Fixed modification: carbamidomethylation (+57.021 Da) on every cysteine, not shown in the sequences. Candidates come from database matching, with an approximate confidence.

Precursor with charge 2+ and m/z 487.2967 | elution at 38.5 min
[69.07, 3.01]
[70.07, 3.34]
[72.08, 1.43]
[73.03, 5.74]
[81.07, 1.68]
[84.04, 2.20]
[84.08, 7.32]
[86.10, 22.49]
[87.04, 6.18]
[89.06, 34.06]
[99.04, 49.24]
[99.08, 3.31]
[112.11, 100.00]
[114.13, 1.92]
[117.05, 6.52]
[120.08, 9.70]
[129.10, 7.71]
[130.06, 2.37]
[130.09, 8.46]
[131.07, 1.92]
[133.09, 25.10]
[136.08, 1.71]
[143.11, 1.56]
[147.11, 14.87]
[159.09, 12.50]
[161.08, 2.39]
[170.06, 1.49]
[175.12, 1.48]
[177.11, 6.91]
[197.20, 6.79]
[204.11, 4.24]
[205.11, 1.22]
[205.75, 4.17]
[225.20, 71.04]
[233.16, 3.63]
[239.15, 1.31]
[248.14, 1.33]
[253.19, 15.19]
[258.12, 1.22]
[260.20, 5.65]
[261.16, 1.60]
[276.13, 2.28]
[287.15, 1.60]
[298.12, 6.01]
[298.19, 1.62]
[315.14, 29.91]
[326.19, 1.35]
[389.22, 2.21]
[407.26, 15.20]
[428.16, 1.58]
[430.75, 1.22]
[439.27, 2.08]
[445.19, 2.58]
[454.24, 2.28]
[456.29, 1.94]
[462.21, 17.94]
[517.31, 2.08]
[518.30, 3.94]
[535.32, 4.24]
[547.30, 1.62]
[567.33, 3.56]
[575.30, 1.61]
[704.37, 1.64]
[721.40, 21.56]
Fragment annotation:
mz,ion
84.04,imm(Q-NH3)
84.08,imm(K-NH3)
86.10,imm(L/I)
112.11,a1
120.08,imm(F)
129.10,y1-H2O
130.09,y1-NH3
147.11,y1
159.09,imm(W)
225.20,a2
233.16,int(FI-CO)
248.14,int(QF-CO)
253.19,b2
260.20,y2
261.16,int(FI)
276.13,int(QF)
287.15,int(WQ-CO)
315.14,int(WQ)
389.22,int(QFI)
407.26,y3
439.27,b3
462.21,int(WQF)
517.31,y4-H2O
518.30,y4-NH3
535.32,y4
567.33,b4
575.30,int(IWQF)
704.37,y5-NH3
721.40,y5
Proposed peptide: [Delta:H(2)C(2)]-IIWQFIK
Certainty: strong
Modifications: an acetaldehyde adduct on the N-terminus; Theoretical neutral mass: 972.5797 Da; Share of listed intensity explained: 66%; Order not fixed by the main ion series: I1-I2

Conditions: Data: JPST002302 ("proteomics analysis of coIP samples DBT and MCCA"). The sample was sourced from Mus musculus. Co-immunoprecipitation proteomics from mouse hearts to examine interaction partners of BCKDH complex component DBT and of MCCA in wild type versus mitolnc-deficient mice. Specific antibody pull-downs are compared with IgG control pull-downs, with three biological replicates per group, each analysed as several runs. The sample: genotype: wild type; treatment: IgG control pull-down. Digestion of the proteins employed trypsin. The fragmentation method was HCD, and the measurements were made on Q Exactive.